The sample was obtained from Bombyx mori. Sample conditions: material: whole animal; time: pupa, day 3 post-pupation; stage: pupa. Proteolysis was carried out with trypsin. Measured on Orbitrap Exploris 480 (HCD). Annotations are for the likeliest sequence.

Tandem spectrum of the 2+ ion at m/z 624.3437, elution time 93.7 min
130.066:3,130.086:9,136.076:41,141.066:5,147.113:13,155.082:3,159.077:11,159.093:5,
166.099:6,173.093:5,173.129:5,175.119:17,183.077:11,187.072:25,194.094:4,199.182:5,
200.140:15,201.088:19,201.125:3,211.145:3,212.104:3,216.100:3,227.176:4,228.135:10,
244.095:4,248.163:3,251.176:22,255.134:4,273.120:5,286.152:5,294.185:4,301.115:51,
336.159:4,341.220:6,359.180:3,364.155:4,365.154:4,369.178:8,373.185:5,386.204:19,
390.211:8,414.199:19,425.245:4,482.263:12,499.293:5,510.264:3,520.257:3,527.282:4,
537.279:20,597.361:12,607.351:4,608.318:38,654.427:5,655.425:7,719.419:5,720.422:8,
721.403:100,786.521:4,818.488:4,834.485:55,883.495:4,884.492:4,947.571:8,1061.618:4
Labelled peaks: a2 = 159.077 | y1 = 175.119 | b2 = 187.072 | int. LI-CO = 199.182 | int. NL-CO = 200.140 | int. SQ = 216.100 | int. LI = 227.176 | int. NL = 228.135 | int. EN = 244.095 | a3 = 273.120 | y2-NH3 = 286.152 | b3 = 301.115 | int. NLI = 341.220 | y3-NH3 = 373.185 | a4 = 386.204 | y3 = 390.211 | b4 = 414.199 | y4-NH3 = 520.257 | b5 = 527.282 | y4 = 537.279 | y5 = 608.318 | y6 = 721.403 | y7 = 834.485 | y8 = 947.571 | y9 = 1061.618
Putative IDs:
#1 GENLILAFSQR, very high
Modifications: none; Elemental formula: C55H90N16O17; Precursor mass error: +4.7 ppm; Protein match: Eukaryotic translation initiation factor 3 subunit M (101737255, A0A8R1WIC7); Residues: 81-91; Species: Bombyx mori; Precursor neutral mass: 1246.673 Da